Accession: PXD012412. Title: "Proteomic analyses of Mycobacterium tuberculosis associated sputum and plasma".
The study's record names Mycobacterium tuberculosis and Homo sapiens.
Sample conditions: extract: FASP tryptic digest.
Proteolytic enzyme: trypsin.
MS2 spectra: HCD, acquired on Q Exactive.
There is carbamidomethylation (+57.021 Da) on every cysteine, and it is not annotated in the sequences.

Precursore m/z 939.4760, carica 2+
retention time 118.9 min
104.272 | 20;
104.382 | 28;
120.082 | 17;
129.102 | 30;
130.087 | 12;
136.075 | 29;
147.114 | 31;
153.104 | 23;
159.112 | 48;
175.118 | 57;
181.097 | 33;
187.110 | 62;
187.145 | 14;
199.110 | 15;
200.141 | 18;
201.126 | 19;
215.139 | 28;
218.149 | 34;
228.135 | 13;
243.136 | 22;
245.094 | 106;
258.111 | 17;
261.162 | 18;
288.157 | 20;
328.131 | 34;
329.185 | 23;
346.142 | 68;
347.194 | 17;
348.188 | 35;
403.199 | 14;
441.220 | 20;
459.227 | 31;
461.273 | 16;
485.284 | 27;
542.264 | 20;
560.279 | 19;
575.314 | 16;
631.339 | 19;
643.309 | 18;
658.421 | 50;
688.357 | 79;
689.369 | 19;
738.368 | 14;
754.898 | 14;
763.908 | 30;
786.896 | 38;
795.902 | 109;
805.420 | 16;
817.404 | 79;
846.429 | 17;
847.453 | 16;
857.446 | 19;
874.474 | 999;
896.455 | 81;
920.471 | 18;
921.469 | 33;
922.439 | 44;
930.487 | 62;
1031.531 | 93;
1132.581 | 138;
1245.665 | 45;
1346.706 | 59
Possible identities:
1) SVTPM[+15.9949]TLTTLEGGNLEAK [confident, 98%]
Calculated mass: 1876.9452 Da | Mass error: -4.1 ppm | Share of listed intensity explained: 39% | Bond coverage: 13 of 17 | Protein: Lipocalin-1 (LCN1, P31025) | Organism: Homo sapiens | Order taken from the database: S1-V2, P4-M5, G13-L15
Labelled peaks: y1-H2O 129.102; y1-NH3 130.087; y1 147.114; a2 159.112; b2 187.110; y2-H2O 200.141; y2-NH3 201.126; y2 218.149; b3 288.157; int(TPM[+15.9949]-H2O) 328.131; y3-H2O 329.185; int(TPM[+15.9949]) 346.142; y3 347.194; int(PM[+15.9949]TL) 459.227; y6 631.339; y7 688.357; y14-H2O²⁺ 738.368; y15-CH4SO²⁺ 763.908; y15-H2O²⁺ 786.896; y15²⁺ 795.902; y8 817.404; y16²⁺ 846.429; y9 930.487; y10 1031.531; y11 1132.581; y12 1245.665; y13 1346.706